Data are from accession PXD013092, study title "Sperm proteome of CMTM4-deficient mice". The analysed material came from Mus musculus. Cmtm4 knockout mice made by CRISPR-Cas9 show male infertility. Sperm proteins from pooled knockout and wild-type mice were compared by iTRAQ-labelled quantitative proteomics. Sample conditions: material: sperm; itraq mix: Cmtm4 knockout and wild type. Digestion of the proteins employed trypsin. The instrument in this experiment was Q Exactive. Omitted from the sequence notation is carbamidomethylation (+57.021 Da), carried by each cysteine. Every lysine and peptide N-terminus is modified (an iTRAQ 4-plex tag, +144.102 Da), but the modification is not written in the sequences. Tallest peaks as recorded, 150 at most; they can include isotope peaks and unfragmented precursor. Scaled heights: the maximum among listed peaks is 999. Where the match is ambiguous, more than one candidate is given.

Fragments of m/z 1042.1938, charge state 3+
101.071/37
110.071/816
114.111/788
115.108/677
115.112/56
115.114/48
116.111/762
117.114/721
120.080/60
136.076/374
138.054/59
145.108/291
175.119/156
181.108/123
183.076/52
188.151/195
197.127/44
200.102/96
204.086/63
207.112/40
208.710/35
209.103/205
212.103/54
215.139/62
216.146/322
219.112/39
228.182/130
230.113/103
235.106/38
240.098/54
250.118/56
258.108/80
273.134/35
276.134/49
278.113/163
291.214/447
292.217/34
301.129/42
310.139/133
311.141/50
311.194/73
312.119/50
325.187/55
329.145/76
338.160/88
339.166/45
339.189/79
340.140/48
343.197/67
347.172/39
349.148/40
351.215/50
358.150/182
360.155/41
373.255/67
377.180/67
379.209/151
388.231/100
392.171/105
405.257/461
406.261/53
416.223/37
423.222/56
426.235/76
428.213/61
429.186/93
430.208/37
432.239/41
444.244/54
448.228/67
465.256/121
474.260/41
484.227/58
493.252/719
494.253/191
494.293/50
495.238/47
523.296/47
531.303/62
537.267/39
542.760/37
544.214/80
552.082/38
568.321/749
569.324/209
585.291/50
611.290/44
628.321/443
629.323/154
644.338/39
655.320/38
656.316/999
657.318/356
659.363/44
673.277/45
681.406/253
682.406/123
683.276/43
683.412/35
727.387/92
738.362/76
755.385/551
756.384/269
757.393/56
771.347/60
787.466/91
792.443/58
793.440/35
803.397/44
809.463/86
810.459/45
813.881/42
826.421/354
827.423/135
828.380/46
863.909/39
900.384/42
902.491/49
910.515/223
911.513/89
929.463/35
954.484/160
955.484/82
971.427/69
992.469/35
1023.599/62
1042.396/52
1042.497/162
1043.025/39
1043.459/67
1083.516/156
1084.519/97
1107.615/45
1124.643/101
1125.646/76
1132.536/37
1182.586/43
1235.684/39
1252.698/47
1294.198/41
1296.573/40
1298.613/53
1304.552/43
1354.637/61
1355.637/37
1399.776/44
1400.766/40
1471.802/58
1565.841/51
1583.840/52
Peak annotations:
- 291.214: y1
- 405.257: y2
- 568.321: y3
- 681.406: y4
- 809.463: y5
- 910.515: y6
- 1023.599: y7
- 1124.643: y8
- 1252.698: y9
- 1399.776: y10
- 216.146: b1
- 379.209: b2
- 493.252: b3
- 656.316: b4
- 755.385: b5
- 826.421: b6
- 954.484: b7
- 1083.516: b8
- 1182.586: b9
- 1354.637: b11
- 388.231: y2-NH3
- 792.443: y5-NH3
- 1107.615: y8-NH3
- 1235.684: y9-NH3
- 727.387: y11-NH3++
- 738.362: b5-NH3
- 188.151: a1
- 351.215: a2
- 465.256: a3
- 628.321: a4
- 181.108: HA-CO internal
- 197.127: TL-H2O internal
- 200.102: AQ internal
- 209.103: HA internal
- 212.103: QT-H2O internal
- 215.139: TL internal
- 219.112: AF internal
- 230.113: QT internal
- 240.098: QE-H2O internal
- 250.118: YN-CO internal
- 258.108: QE internal
- 273.134: YH-CO internal
- 276.134: FQ internal
- 278.113: YN internal
- 301.129: YH internal
- 325.187: QTL-H2O internal
- 329.145: AQE internal
- 343.197: QTL internal
- 347.172: AFQ internal
- 358.150: GYH internal
- 377.180: NYV internal
- 428.213: VAQE internal
- 429.186: GYHA internal
- 444.244: QTLT internal
- 484.227: HAFQ internal
- 101.071: Imm-Q
- 110.071: Imm-H
- 120.080: Imm-F
- 136.076: Imm-Y
- 145.108: whole tag
- 114.111: tag reporter
- 115.108: tag reporter
- 115.112: tag reporter
- 115.114: tag reporter
- 116.111: tag reporter
- 117.114: tag reporter
- 292.217: y1 isotope
- 406.261: y2 isotope
- 494.253: b3 isotope
- 569.324: y3 isotope
- 629.323: a4 isotope
- 657.318: b4 isotope
- 682.406: y4 isotope
- 683.412: y4 2nd isotope
- 756.384: b5 isotope
- 757.393: b5 2nd isotope
- 793.440: y5-NH3 isotope
- 810.459: y5 isotope
- 827.423: b6 isotope
- 911.513: y6 isotope
- 955.484: b7 isotope
- 1084.519: b8 isotope
- 1125.646: y8 isotope
- 1355.637: b11 isotope
Best hit: AYNYVAQEVDGYHAFQTLTQIYNK 0.99
PTMs: only the fixed ones
Precursor error: +1.6 ppm
Explained intensity: 81%
Organism: Mus musculus